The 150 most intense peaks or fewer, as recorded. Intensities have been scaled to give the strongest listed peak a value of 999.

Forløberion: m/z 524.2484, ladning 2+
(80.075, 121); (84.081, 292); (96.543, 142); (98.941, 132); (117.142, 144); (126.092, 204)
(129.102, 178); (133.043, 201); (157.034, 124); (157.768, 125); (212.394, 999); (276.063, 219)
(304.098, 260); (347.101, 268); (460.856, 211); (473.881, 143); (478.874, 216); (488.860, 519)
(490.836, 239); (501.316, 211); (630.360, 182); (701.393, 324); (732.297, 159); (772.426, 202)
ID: C[Carbamidomethyl]DAAEK[Acetyl]GVR
Estimated confidence: 0.99
Modifications: carbamidomethylation on C1 and acetylation on K6
Calculated mass: 1046.4815 Da
Share of listed intensity explained: 31%
Peptide ends: one end was not made by the enzyme
Ions assigned: 701.393 [y6], 347.101 [b3], 276.063 [b2], 501.316 [y4], 126.092 [immonium K(ac)-NH3], 772.426 [y7], 133.043 [a1], 630.360 [y5]

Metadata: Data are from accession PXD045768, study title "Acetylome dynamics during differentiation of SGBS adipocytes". Organism(s): Homo sapiens. The study follows how protein lysine acetylation changes as human SGBS preadipocytes differentiate into mature adipocytes. Cells were sampled at the start of differentiation (day 0), at an intermediate stage (day 6) and at the end (day 12), in triplicate. Acetylated peptides were enriched and measured by label-free proteomics alongside the complementary proteome. Experimental condition: strain: SGBS; material: differentiating adipocytes (cells); treatment: adipogenic differentiation; extract: acetyl-lysine immunoaffinity enriched peptides. Peptides were generated by digestion with trypsin. The instrument used was Q Exactive HF.